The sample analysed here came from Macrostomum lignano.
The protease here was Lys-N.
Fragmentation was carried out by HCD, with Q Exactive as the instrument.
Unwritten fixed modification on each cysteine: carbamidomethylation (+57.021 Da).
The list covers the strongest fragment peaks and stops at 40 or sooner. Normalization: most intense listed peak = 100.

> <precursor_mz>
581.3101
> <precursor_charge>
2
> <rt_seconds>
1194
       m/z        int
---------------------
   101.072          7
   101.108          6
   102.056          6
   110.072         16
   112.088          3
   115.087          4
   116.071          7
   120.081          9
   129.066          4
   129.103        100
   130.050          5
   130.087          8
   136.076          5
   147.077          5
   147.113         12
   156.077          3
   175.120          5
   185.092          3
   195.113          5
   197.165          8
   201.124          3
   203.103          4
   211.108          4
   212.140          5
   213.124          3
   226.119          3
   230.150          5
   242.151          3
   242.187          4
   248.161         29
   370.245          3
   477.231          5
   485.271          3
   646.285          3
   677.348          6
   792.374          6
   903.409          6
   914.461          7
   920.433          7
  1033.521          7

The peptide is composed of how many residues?
It has 10 residues.

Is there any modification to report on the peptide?
No, none to report.

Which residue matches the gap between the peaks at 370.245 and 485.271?
The two peaks differ by 115.026; this matches aspartate (D), residue mass 115.027.

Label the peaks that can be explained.
y1 +K: 147.113
y2 +T: 248.161
y4 +ND: 477.231
y6 +SL: 677.348
y7 +D: 792.374
y8 +Q: 920.433
y9 +L: 1033.521
b2 +KL: 242.187
b3 +Q: 370.245
b4 +D: 485.271
b8: 914.461
y1-H2O: 129.103
y1-NH3: 130.087
y2-H2O: 230.150
y8-NH3: 903.409
a1: 101.108
immonium Q: 101.072

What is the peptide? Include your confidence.
1. KLQDSLNDTK	high, 99%